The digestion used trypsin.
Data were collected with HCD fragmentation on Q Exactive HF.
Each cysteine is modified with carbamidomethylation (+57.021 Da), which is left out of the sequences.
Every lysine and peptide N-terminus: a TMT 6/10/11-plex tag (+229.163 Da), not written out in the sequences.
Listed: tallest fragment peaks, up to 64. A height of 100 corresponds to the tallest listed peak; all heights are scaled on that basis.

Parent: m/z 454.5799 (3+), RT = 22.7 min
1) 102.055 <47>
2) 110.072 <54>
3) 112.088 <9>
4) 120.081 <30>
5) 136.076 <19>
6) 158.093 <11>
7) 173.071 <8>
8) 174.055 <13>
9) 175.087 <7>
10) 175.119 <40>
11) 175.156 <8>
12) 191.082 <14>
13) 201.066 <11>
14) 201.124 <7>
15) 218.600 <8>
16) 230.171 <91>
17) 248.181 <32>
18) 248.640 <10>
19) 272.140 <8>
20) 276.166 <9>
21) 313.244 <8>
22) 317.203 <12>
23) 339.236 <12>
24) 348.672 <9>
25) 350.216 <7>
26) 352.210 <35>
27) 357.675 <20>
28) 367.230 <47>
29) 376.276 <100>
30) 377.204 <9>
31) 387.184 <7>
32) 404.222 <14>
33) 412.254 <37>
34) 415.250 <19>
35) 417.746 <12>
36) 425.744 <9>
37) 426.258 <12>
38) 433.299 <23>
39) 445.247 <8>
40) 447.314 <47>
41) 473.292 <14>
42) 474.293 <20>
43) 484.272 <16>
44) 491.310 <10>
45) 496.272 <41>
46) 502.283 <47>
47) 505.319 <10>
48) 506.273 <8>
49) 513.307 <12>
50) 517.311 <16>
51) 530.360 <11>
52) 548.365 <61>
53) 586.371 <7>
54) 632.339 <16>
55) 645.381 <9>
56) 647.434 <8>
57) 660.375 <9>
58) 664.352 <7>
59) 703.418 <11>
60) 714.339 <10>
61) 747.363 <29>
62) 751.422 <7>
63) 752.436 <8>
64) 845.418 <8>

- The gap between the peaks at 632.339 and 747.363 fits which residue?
  Gap: 115.024 | Match: aspartate (D) | Residue mass: 115.027

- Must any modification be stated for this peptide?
  No reportable modification.

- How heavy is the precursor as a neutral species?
  The neutral mass is 1360.718 Da, from (m/z − 1.00728) × 3.

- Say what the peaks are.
  175.119 (y1 +R) | 276.166 (y2 +T) | 404.222 (y3 +Q) | 517.311 (y4 +L) | 632.339 (y5 +D) | 747.363 (y6 +D) | 415.250 (b2 +GQ) | 502.283 (b3 +S) | 845.418 (b6 +LDD) | 158.093 (y1-NH3) | 484.272 (b3-H2O) | 474.293 (a3) | 112.088 (R-NH3 immonium) | 230.171 (cleaved tag)

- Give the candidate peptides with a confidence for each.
  GQSLDDLQTR (prob. 99%)

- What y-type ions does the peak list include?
  y1, y2, y3, y4, y5 and y6.

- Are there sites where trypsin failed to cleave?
  There are none.